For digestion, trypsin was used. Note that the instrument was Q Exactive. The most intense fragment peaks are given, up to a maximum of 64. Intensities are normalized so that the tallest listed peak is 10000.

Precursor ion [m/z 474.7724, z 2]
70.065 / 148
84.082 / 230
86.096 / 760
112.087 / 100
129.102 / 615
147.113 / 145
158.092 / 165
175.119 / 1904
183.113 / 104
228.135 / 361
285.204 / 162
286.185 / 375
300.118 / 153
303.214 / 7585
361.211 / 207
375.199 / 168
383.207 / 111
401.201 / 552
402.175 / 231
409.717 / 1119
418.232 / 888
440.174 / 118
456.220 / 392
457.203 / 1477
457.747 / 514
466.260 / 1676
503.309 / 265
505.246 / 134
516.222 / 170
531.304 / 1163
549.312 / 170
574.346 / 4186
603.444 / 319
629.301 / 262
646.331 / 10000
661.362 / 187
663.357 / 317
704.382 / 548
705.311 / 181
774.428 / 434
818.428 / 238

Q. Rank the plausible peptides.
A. INFRDKR, probability 99%

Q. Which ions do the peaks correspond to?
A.
ion	m/z
y1	175.12
y2	303.21
y4	574.35
y5++	361.21
y6++	418.23
b2	228.14
b3	375.20
b4	531.30
b5	646.33
b6	774.43
y1-NH3	158.09
y2-H2O	285.20
y2-NH3	286.19
y5-NH3	704.38
y6-NH3	818.43
y6-NH3++	409.72
b5-NH3	629.30
a4	503.31
parent-NH3++	466.26
immonium K-NH3	84.08
immonium L/I	86.10
immonium R-NH3	112.09

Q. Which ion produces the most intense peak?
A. The peak at m/z 646.331 is assigned to b5, which represents the first 5 residues (INFRD), charge 1+.

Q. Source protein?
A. Serpin H1 (Serpinh1, P19324), residues 160 to 166.

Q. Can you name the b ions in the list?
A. b2, b3, b4, b5 and b6.

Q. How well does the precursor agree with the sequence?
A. The calculated value is m/z 474.7723, and the resulting error is +0.2 ppm.